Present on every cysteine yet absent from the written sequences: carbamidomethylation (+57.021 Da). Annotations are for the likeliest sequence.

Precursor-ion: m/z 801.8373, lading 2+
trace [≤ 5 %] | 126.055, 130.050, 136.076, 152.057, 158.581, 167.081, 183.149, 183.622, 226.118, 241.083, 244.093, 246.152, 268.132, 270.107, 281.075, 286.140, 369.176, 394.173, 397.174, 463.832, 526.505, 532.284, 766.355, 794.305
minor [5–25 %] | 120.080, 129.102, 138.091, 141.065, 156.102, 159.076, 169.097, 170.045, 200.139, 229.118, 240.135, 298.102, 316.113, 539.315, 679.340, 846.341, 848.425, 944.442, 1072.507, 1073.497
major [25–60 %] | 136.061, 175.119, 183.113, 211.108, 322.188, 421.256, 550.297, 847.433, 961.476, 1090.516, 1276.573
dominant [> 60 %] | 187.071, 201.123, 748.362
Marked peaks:
  201.123 a2
  187.071 int(GE)
  748.362 y6-H3PO4
  847.433 y7-H3PO4
  1276.573 y11-H3PO4
  961.476 y8-H3PO4
  322.188 y2
  175.119 y1
  1090.516 y9-H3PO4
  211.108 b2-H2O
  550.297 y4
  421.256 y3
  316.113 int(GEE)
  679.340 y5
  159.076 int(GE-CO)
  298.102 int(GEE-H2O)
  120.080 imm F
  229.118 b2
  846.341 y6
  244.093 int(EN)
  397.174 b4-H2O
  286.140 b3
  532.284 y4-H2O
  268.132 b3-H2O
Peptide call: EVGEENVS(ph)EEVFR, high, 99%
Modifications: phosphorylation on S8
Molecular formula: C64H100N17O29P
Calculated monoisotopic mass: 1601.6610 Da
Precursor mass error: -0.6 ppm
Cleavages seen: 8 of 12
Observed mass: 1601.660 Da

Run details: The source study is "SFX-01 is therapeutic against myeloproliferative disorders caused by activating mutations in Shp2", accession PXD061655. Taxon: Mus musculus. Sample details: material: CD11b+ myeloid bone marrow cells; genotype: Ptpn11 D61G heterozygous; time: 2 h; medium: serum-free medium; extract: TiO2-enriched phosphopeptides. Protein digestion was performed with trypsin. The measurements were made on Q Exactive.